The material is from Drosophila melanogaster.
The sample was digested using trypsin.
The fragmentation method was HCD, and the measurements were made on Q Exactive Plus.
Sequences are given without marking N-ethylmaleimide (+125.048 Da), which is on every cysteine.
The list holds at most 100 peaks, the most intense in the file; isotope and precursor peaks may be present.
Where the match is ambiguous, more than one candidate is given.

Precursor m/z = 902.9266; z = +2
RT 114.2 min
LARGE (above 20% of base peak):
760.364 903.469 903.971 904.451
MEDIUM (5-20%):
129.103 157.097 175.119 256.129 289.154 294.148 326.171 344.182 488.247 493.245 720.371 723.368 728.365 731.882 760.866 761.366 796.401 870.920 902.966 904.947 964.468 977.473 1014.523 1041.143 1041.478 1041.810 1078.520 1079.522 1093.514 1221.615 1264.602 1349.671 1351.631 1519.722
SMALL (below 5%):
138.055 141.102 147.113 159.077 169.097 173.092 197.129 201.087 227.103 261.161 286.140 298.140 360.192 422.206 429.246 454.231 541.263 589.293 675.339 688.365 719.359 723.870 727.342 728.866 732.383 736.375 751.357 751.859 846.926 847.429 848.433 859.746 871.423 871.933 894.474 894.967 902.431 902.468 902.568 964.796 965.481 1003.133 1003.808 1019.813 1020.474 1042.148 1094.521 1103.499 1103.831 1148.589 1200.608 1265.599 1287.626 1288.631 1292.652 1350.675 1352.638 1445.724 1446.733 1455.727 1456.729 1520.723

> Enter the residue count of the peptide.
The peptide has 16 residues.

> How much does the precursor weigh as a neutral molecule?
Multiplying (m/z − 1.00728) by 2 gives a neutral mass of 1803.839 Da.

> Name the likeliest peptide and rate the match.
GVEPASWTEQNIAQM(+15.99)K (99%)

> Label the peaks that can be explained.
a_2 (129.10), y_1 (147.11), b_2 (157.10), PAS internal (256.13), b_3 (286.14), y_2 (294.15), EPA internal (298.14), VEP internal (326.17), y_3 (422.21), y_4-CH4SO (429.25), b_5 (454.23), y_4 (493.25), b_6 (541.26), y_6 (720.37), b_7 (727.34), y_13-CH4SO^2+ (728.37), y_13-CH4SO^2+ isotope (728.87), y_13-H2O^2+ (751.36), y_13-H2O^2+ isotope (751.86), y_13^2+ (760.36), y_13^2+ isotope (760.87), y_13^2+ 2nd isotope (761.37), y_7 (848.43), y_8 (977.47), y_9-CH4SO (1014.52), y_9 (1078.52), y_9 isotope (1079.52), y_10-CH4SO (1200.61), y_10 (1264.60), y_10 isotope (1265.60), y_11-CH4SO (1287.63), y_11-CH4SO isotope (1288.63), y_11 (1351.63), y_11 isotope (1352.64), y_13-CH4SO (1455.73), y_13-CH4SO isotope (1456.73), y_13 (1519.72), y_13 isotope (1520.72)

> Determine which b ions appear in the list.
b2, b3, b5, b6 and b7.